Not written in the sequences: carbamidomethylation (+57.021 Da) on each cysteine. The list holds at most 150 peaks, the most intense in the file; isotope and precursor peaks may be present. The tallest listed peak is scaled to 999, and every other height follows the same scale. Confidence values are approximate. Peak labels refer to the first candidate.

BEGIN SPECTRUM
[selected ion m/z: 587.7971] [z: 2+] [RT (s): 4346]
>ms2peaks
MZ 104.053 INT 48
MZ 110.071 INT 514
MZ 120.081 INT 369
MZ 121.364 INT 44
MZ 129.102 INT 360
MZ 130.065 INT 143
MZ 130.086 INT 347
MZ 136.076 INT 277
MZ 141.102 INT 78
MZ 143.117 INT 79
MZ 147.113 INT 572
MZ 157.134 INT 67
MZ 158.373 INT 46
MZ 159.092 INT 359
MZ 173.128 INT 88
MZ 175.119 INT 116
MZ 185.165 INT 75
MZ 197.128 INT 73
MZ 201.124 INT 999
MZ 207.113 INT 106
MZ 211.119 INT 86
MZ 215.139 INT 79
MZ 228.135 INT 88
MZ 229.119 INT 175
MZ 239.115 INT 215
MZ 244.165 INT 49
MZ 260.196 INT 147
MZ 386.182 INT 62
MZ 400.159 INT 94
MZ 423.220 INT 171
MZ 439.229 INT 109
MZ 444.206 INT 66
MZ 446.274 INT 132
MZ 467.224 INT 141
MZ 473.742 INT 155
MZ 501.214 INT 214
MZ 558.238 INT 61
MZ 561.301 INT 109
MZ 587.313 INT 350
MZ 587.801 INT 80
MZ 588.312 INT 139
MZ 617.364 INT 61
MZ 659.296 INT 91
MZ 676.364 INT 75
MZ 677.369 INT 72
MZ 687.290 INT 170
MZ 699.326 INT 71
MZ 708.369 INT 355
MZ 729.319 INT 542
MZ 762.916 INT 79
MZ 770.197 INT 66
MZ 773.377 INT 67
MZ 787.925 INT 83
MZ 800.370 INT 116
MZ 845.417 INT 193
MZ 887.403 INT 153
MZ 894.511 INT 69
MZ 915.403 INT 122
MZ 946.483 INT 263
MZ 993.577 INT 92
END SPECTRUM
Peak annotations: 147.11 -> y1 +K, 260.20 -> y2 +L, 446.27 -> y3 +W, 561.30 -> y4 +D, 708.37 -> y5 +F, 845.42 -> y6 +H, 423.22 -> y6 2+, 946.48 -> y7 +T, 473.74 -> y7 2+, 229.12 -> b2 +DI, 467.22 -> b4 +TH, 729.32 -> b6 +FD, 915.40 -> b7 +W, 129.10 -> y1-H2O, 130.09 -> y1-NH3, 201.12 -> a2, 439.23 -> a4, 887.40 -> a7, 587.80 -> prec 2+, 197.13 -> internal-IT-H2O, 211.12 -> internal-TH-CO, 215.14 -> internal-IT, 239.12 -> internal-TH, 386.18 -> internal-THF, 400.16 -> internal-HFD, 110.07 -> Imm-H, 120.08 -> Imm-F, 159.09 -> Imm-W
Interpretation: DITHFDWLK [99%]
Modified residues: none; Mass error: -1.9 ppm; Matched intensity: 68%; Backbone bonds with an ion: 7 of 8; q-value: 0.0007; Measured neutral mass: 1173.580 Da

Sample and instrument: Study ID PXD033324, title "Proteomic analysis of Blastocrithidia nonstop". Recorded for this sample: organism: Blastocrithidia nonstop; strain: p57; material: cells; extract: tryptic peptides (FASP). Protease used: trypsin. Precursors were fragmented using HCD; instrument: LTQ Orbitrap Elite.